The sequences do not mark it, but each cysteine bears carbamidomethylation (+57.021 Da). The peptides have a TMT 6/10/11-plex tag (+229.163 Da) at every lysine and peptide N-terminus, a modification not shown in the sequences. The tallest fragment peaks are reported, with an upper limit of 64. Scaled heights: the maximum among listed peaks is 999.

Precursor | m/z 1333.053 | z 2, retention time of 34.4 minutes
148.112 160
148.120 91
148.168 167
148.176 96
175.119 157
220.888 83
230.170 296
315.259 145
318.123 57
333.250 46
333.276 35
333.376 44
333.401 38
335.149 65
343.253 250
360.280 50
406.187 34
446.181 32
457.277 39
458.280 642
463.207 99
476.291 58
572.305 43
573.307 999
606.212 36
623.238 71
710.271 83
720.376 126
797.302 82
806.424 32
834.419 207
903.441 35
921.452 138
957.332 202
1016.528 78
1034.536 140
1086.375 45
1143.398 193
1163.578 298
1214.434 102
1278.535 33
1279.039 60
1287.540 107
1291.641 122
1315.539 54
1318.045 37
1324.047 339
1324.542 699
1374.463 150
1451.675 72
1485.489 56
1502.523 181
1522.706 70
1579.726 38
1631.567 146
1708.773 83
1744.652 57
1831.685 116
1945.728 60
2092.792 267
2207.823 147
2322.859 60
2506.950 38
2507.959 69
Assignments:
  175.119 y1
  335.149 y2
  406.187 y3
  463.207 y4
  623.238 y5
  710.271 y6
  797.302 y7
  957.332 y8
  1086.375 y9
  1143.398 y10
  1214.434 y11
  1374.463 y12
  1502.523 y13
  1631.567 y14
  1744.652 y15
  1831.685 y16
  1945.728 y17
  2092.792 y18
  2207.823 y19
  2322.859 y20
  343.253 b1
  458.280 b2
  573.307 b3
  720.376 b4
  834.419 b5
  921.452 b6
  1034.536 b7
  1163.578 b8
  1291.641 b9
  1451.675 b10
  1522.706 b11
  1579.726 b12
  1708.773 b13
  318.123 y2-NH3
  446.181 y4-NH3
  606.212 y5-NH3
  1485.489 y13-NH3
  903.441 b6-H2O
  1016.528 b7-H2O
  315.259 a1
  806.424 a5
  1324.047 parent-H2O++
  1324.542 parent-NH3++
  230.170 cleaved tag
Assignment: IDDFNSLEQCAGECSSCGACR
Confidence: high
Modified residues: only the fixed ones
Chemical formula: C101[13C]4H166N31[15N]O41S4
Cleavages seen: 20 of 20
Order not shown by the fragments: none

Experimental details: The sample is from Oceanidesulfovibrio marinus. Peptides were produced with trypsin as the protease. Fragmentation by HCD; spectra measured on Q Exactive Plus.